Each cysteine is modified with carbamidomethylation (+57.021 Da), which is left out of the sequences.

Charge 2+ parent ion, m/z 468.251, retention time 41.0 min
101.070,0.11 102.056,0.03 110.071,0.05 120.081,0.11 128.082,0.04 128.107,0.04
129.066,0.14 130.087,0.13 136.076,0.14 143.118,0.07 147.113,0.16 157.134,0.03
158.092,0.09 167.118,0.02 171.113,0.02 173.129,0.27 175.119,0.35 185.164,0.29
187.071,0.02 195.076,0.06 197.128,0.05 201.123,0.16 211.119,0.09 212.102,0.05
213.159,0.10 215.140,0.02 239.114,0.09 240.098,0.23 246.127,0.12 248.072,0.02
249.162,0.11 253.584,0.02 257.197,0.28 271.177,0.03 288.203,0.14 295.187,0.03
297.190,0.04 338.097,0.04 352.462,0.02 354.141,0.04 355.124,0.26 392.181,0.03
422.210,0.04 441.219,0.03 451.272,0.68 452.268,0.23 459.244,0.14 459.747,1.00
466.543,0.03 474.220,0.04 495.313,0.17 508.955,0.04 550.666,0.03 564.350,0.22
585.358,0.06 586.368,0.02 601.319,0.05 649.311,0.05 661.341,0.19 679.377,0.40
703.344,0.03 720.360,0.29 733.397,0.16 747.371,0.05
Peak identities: 679.377 -> y5; 175.119 -> y1; 355.124 -> b3-NH3; 240.098 -> b2-NH3; 564.350 -> y4; 288.203 -> y2; 459.244 -> precursor-H2O 2+; 136.076 -> imm. Y; 101.070 -> a1; 239.114 -> b2-H2O; 158.092 -> y1-NH3; 354.141 -> b3-H2O; 392.181 -> internal-DIY; 271.177 -> y2-NH3
Candidate peptides:
1) QQDIYIR (confidence 0.99)
Modified residues: none
Matched intensity: 28%
Bond coverage: 4 of 6
Source protein: ABC transporter domain-containing protein (Dmel\CG1801, Q9VRG5)
Position in protein: 191-197
Residues whose order the peaks leave open: I4-Y5

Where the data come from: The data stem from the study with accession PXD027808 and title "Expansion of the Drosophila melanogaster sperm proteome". Sample species: Drosophila melanogaster. Proteins were proteolysed with trypsin. The instrument in this experiment was Q Exactive.